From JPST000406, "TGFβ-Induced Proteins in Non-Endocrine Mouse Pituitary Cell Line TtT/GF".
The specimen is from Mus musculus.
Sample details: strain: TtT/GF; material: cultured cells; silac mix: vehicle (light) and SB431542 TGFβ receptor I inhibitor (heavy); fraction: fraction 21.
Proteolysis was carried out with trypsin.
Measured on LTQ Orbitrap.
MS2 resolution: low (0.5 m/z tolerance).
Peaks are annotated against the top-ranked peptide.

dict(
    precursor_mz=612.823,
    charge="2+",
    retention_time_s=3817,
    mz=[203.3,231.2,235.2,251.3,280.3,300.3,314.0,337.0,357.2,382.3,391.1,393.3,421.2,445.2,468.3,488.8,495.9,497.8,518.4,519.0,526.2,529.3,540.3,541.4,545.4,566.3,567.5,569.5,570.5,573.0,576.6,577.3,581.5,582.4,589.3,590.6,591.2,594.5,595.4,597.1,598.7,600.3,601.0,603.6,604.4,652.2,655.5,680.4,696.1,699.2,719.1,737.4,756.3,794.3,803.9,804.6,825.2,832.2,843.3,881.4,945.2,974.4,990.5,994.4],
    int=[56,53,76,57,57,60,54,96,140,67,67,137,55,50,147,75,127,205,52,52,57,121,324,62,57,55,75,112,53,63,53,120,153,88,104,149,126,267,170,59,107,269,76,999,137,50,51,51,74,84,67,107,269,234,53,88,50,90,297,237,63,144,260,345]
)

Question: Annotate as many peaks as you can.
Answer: p-H2O^2 603.6 | b8 or y9 843.3 | y6 600.3 | y8 756.3 | y10 990.5 | y10^2 495.9 | y5 529.3 | b5 526.2 | b8-H2O 825.2

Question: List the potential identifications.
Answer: YAFSGVAFTGAK[Label:13C(6)]
Probability: 99%
Alternative assignments: none found

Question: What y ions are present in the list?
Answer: y5, y6, y8 and y10.

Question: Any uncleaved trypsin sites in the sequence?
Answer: No missed sites.

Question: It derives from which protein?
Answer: Thymidylate kinase (Dtymk, P97930), residues 98 to 109.

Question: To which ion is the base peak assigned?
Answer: The peak at m/z 603.6 belongs to p-H2O^2, i.e. the whole peptide after loss of water.